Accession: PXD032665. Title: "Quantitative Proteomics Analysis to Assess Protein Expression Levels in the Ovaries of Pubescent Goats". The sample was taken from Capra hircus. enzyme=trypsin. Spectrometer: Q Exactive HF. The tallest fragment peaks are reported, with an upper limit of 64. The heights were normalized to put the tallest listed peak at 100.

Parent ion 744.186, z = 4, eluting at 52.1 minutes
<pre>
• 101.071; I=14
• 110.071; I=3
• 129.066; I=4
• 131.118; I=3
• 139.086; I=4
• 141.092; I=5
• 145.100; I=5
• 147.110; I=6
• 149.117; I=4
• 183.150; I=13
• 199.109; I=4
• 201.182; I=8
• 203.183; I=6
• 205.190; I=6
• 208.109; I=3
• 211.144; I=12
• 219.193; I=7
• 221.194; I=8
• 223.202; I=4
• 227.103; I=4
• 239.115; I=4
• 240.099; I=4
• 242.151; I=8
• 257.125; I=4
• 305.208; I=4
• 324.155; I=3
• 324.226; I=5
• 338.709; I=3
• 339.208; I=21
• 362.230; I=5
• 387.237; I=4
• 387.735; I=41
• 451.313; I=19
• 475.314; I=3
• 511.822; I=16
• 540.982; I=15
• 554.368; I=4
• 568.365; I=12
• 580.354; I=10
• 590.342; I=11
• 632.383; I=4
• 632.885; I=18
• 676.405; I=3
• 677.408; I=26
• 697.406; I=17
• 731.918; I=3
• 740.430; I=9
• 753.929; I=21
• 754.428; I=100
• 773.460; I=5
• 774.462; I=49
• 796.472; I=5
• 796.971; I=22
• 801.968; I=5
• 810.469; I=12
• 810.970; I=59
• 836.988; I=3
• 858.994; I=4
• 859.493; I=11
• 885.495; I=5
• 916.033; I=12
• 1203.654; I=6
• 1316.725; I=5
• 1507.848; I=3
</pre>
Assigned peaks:
451.313: y1 +K(+304.21)
580.354: y2 +E
677.408: y3 +P
339.208: y3^2
774.462: y4 +P
387.735: y4^2
362.230: b1 +(+304.21)-G
475.314: b2 +L
590.342: b3 +D
511.822: b4^2 +K(+304.21)
568.365: b5^2 +L
632.885: b6^2 +E
697.406: b7^2 +E
1507.848: b8 +N
754.428: b8^2
810.970: b9^2 +L
859.493: b10^2 +P
916.033: b11^2 +I
885.495: y5-17
801.968: b9-18^2
183.150: int. LP-28
211.144: int. LP
227.103: int. PE
324.155: int. PPE
324.226: int. LPI
101.071: imm(Q)
305.208: intact tag
Candidate sequences:
- (+304.21)-GLDK(+304.21)LEENLPILQQPPEK(+304.21): near certain
PTMs: an iTRAQ 8-plex tag on the N-terminus, an iTRAQ 8-plex tag on K4 and an iTRAQ 8-plex tag on K18; Bonds covered: 15 of 17; Precursor neutral mass: 2972.715 Da; Residues whose order the peaks leave open: L12-Q14